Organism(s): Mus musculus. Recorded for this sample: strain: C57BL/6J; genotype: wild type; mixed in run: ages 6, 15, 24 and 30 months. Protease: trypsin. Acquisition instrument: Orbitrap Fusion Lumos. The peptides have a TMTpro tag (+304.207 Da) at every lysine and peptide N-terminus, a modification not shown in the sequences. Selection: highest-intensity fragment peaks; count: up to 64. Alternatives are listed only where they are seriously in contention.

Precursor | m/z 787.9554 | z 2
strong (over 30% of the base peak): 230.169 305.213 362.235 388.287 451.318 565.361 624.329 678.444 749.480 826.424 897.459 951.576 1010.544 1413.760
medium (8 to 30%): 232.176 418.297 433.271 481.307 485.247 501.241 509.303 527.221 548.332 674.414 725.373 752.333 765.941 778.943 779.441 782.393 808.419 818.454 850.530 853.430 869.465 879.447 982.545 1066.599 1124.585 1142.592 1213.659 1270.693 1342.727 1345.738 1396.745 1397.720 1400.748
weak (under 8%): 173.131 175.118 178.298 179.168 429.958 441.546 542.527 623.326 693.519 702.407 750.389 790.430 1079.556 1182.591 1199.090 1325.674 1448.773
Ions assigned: 451.318 y1 +K; 565.361 y2 +N; 678.444 y3 +I; 749.480 y4 +A; 850.530 y5 +T; 951.576 y6 +T; 1066.599 y7 +D; 1213.659 y8 +F; 362.235 b1 +G; 509.303 b2 +F; 624.329 b3 +D; 725.373 b4 +T; 826.424 b5 +T; 897.459 b6 +A; 1010.544 b7 +I; 1124.585 b8 +N; 548.332 y2-17; 808.419 b5-18; 879.447 b6-18; 481.307 a2; 869.465 a6; 982.545 a7; 778.943 prec-18(2+); 779.441 prec-17(2+); 305.213 whole tag
Rank 1: GFDTTAINK (secure, 99%)
Calculated monoisotopic mass: 1573.8961 Da | Precursor error: +0.1 ppm | Share of listed intensity explained: 63% | Backbone bonds with an ion: 8 of 8 | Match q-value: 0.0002 | Protein: Rho guanine nucleotide exchange factor 7 (Arhgef7, Q9ES28) | Protein positions: 240-248 | Taxon: Mus musculus | Order not fixed by the main ion series: none